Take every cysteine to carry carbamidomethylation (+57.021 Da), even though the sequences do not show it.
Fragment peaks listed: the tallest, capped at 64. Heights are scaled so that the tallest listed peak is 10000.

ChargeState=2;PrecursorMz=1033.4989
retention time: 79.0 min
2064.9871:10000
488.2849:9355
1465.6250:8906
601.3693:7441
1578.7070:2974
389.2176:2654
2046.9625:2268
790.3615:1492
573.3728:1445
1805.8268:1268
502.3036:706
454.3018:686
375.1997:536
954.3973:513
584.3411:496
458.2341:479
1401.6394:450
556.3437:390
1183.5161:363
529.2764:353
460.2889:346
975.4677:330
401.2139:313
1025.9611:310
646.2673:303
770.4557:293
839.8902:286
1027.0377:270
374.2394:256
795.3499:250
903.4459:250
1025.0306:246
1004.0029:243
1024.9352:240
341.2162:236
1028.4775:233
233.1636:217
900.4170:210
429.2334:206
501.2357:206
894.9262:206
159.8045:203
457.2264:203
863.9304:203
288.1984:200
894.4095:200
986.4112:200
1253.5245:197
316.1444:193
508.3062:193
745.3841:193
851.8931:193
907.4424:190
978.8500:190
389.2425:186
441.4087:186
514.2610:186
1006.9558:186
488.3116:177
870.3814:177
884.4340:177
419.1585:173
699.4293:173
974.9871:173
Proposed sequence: LFQVIPDADLYM[Oxidation]DAGPER
ID confidence: 0.99
Other possibilities: none
Chemical formula: C92H140N22O30S | Calculated mass: 2064.9826 Da | Backbone bonds with an ion: 8 of 17 | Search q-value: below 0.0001 | Precursor neutral mass: 2064.983 Da | Order taken from the database: L1-F2, P6-L10, Y11-D13, P16-R18
Interpreted peaks: b4 = 488.28, y13 = 1465.63, b5 = 601.37, y14 = 1578.71, b3 = 389.22, a5 = 573.37, y16 = 1805.83, FQV internal = 375.20, y8 = 954.40, b5-NH3 = 584.34, y4 = 458.23, y5 = 529.28, a4 = 460.29, y3 = 401.21, QVI internal = 341.22, a2 = 233.16, y16-H2O 2+ = 894.41

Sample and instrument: Digest: trypsin. The instrument used was timsTOF Pro.